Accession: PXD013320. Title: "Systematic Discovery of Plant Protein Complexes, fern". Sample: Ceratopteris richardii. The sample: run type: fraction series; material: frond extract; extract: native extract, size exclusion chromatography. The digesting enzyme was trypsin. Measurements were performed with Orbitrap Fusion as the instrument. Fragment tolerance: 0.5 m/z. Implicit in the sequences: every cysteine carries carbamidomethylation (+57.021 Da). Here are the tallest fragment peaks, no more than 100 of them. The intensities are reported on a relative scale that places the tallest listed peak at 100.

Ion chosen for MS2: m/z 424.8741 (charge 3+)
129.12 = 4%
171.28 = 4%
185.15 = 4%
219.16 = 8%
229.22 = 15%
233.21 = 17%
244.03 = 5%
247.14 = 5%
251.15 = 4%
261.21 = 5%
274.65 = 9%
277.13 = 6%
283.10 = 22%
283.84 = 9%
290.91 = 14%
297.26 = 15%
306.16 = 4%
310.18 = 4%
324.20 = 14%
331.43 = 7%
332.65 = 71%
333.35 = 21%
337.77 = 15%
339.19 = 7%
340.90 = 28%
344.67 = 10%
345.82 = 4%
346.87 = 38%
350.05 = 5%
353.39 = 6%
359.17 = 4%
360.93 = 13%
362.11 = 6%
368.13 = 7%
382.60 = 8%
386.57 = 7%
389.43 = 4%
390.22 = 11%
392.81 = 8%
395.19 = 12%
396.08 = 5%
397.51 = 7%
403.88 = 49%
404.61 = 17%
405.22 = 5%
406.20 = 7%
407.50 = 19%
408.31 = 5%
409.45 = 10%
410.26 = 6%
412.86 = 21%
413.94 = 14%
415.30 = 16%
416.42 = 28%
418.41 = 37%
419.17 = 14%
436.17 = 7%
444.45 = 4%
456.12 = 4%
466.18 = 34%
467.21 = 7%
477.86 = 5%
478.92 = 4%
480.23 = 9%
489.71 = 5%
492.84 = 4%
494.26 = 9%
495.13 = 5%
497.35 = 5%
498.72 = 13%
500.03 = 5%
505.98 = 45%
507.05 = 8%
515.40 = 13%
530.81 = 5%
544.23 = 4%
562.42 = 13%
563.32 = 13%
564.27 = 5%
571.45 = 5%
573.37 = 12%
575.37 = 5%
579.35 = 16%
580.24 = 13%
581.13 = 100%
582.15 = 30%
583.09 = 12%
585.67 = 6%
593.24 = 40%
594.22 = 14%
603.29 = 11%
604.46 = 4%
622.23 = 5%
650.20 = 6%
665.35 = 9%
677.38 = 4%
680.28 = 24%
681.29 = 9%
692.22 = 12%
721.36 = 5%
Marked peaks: 466.18 is y(4); 581.13 is y(5); 680.28 is y(6); 340.90 is y(6)^2; 390.22 is y(7)^2; 494.26 is b(5); 593.24 is b(6); 297.26 is b(6)^2; 692.22 is b(7); 346.87 is b(7)^2; 403.88 is b(8)^2; 467.21 is y(4) M+1; 582.15 is y(5) M+1; 594.22 is b(6) M+1; 681.29 is y(6) M+1
Assignment: LGHGEVVDGMMK
Probability: 99%
Formula: C53H89N15O17S2
Share of listed intensity explained: 33%
Cleavages seen: 4 of 11
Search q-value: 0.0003
Measured neutral mass: 1271.600 Da